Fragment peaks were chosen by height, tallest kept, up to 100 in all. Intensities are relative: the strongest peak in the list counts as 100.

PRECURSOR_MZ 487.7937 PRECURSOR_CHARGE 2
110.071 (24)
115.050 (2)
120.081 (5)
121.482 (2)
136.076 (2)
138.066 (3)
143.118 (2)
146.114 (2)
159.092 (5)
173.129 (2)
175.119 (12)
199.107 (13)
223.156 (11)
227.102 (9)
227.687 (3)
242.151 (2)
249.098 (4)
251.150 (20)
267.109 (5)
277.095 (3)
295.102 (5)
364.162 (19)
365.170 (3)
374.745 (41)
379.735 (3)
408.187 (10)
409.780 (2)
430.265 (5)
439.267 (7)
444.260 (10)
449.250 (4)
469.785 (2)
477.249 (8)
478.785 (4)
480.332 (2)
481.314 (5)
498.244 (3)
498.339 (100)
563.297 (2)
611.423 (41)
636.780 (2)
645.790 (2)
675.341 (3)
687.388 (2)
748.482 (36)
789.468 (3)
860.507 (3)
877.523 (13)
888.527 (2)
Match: PEHLPLLR (prob. 99%)
Modified residues: none; Calculated mass: 973.5709 Da; Backbone bonds with an ion: 6 of 7; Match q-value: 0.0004; Observed mass: 973.573 Da
Fragment annotation: 110.071 = imm H | 175.119 = y1 | 199.107 = a2 | 223.156 = internal-HL-CO | 227.102 = b2 | 249.098 = internal-EH-H2O | 251.150 = internal-HL | 267.109 = internal-EH | 364.162 = b3 | 374.745 = y6++ | 430.265 = y7-H2O++ | 439.267 = y7++ | 449.250 = a4 | 477.249 = b4 | 478.785 = p-H2O++ | 480.332 = y4-H2O | 481.314 = y4-NH3 | 498.339 = y4 | 611.423 = y5 | 687.388 = b6 | 748.482 = y6 | 860.507 = y7-NH3 | 877.523 = y7

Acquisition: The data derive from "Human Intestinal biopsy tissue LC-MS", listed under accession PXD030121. Species of origin: Homo sapiens. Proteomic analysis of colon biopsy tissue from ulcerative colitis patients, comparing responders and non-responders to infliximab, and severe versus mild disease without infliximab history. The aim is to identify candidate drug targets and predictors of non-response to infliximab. Sample conditions: material: colon biopsy tissue; clinical group: severe ulcerative colitis; treatment: none (no infliximab history). Proteolysis: trypsin. Note that the data were acquired on Orbitrap Exploris 480 with HCD fragmentation.